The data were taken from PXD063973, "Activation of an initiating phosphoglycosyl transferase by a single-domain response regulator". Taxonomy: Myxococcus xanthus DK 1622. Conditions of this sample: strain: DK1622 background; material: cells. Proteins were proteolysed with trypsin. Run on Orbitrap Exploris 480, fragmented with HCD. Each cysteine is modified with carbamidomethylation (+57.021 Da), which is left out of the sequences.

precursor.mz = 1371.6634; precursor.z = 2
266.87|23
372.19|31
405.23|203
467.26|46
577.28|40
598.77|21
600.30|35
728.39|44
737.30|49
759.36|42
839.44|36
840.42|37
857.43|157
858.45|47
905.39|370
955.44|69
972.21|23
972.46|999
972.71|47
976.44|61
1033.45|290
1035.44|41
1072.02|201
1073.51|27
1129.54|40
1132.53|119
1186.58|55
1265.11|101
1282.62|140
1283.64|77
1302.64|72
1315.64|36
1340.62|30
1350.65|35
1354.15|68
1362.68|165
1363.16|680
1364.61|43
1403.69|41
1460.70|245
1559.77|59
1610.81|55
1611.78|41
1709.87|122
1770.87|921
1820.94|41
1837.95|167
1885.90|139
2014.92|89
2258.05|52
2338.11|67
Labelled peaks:
405.23 y3
577.28 y5
737.30 y6
905.39 y8
976.44 y9
1033.45 y10
1132.53 y11
1302.64 y13
1403.69 y14
1460.70 y15
1559.77 y16
1770.87 y18
1885.90 y19
2014.92 y20
1072.02 y21²⁺
2258.05 y22
1129.54 y22²⁺
1265.11 y25²⁺
372.19 b4
600.30 b6
728.39 b7
857.43 b8
972.46 b9
1282.62 b12
1610.81 b16
1709.87 b17
1837.95 b19
2338.11 b24
467.26 b5-H2O
839.44 b8-H2O
840.42 b8-NH3
955.44 b9-NH3
1362.68 precursor-H2O²⁺
1363.16 precursor-NH3²⁺
Candidate sequences:
- NVGTLDKEDPNVGTGLVGAPACGDVMR	0.99
From protein: Iron-sulfur cluster assembly scaffold protein IscU (iscU, Q1D2G5)
Protein positions: 16-42
Species: Myxococcus xanthus
Order taken from the database: N1-V2, G3-T4, P10-N11, G15-L16, P20-A21, G23-D24, V25-R27